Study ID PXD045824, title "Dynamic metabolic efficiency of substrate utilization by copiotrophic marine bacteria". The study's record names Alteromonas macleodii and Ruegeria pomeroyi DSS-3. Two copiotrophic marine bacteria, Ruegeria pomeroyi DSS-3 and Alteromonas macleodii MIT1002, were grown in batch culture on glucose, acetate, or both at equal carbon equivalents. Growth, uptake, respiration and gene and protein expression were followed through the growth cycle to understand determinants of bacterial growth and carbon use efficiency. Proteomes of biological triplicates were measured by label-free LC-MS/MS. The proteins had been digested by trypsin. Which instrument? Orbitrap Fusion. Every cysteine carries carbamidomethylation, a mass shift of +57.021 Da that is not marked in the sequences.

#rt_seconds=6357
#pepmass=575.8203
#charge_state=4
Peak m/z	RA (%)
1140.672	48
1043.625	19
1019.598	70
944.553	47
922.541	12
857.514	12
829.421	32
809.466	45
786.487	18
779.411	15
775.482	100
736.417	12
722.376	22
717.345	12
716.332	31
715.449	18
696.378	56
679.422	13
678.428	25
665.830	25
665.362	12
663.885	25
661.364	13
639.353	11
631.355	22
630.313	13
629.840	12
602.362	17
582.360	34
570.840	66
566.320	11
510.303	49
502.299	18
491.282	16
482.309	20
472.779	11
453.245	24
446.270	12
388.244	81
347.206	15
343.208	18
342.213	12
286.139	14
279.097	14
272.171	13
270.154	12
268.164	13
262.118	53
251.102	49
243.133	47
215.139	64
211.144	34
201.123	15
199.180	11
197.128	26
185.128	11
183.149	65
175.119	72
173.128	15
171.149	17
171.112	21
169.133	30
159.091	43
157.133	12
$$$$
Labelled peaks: 175.12 = y1, 268.16 = internal PLG, 453.25 = internal PLGGQ, 491.28 = y14+++, 502.30 = y4, 510.30 = y9++, 631.36 = y12++, 639.35 = y5, 696.38 = y6, 716.33 = b8, 736.42 = y14++, 809.47 = y7, 829.42 = b9, 922.54 = y8, 1019.60 = y9
Best hit: MGGGDKGLLPLGGQPLLGHVIDR
Confidence: good
Alternatives: none in contention
Share of listed intensity explained: 27%; Cleavages seen: 10 of 22; Organism: Ruegeria pomeroyi; Measured neutral mass: 2299.252 Da
Probably mixed in: LEASWPVSAALADKLR (3+), giving 243.13 = b2, 602.36 = y5, 715.45 = y6, 786.49 = y7, 857.51 = y8, 944.55 = y9, 1043.63 = y10, 1140.67 = y11